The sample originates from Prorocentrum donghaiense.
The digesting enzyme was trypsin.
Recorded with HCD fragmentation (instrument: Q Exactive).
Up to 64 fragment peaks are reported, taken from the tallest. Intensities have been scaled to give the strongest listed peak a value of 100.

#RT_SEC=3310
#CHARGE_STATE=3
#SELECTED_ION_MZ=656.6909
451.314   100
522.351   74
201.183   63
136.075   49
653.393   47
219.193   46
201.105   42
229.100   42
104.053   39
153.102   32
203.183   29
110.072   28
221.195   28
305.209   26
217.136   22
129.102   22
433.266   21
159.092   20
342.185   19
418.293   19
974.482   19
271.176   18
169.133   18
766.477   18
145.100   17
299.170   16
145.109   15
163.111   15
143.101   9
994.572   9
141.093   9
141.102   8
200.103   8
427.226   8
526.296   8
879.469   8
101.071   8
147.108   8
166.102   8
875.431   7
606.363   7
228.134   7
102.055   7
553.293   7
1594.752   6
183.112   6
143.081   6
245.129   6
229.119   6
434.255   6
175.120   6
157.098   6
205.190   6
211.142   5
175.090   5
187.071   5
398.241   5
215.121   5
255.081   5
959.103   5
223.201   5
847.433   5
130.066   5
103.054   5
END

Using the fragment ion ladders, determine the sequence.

Precursor at m/z 656.6909 and 3+, hence neutral mass 1967.051 Da.

We read the y series from the C-terminus, starting from water plus a proton (19.018):
y1 451.314: +432.296 = K(+304.21)
y2 522.351: +71.037 = A
y3 653.393: +131.042 = M
y4 766.477: +113.084 = L/I
y6 994.572: +228.095 = a gap (could be D + L/I, or E + V, or M + P, or N + N, in either order)
MH+ - last y ion: 973.49 = an unread stretch

The b-ion series, read from the N-terminus, with a start of 1.007 (one proton):
b2 143.081: +142.074 = perhaps A + A
b3 200.103: +57.022 = G
b4 299.170: +99.067 = V
b5 427.226: +128.056 = Q
b6 526.296: +99.070 = V
b? 875.431: +349.135 = a gap (could be W + Y, in either order)
b? 974.482: +99.051 = V

These steps get as far as [142.074 Da]GVQV[349.135 Da]V[228.095 Da]LMAK(itraq8), leaving the gaps open. L is written for L/I.

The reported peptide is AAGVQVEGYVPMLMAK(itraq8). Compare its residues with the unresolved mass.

142.074 Da is AA, whose residues add up to 142.074.
349.135 Da is EGY, whose residues add up to 349.127.
228.095 Da is PM, whose residues add up to 228.093.
Peptide mass: 1967.053 Da (calculated).

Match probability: 99%
Peaks accounted for:
451.314 y1
522.351 y2
136.075 immonium Y
653.393 y3
104.053 immonium M
305.209 tag ion
342.185 internal PML
974.482 b10
271.176 a4
766.477 y4
299.170 b4
994.572 y6
200.103 b3
427.226 b5
526.296 b6
101.071 immonium Q
875.431 b9
228.134 internal AGV
102.055 immonium E
143.081 b2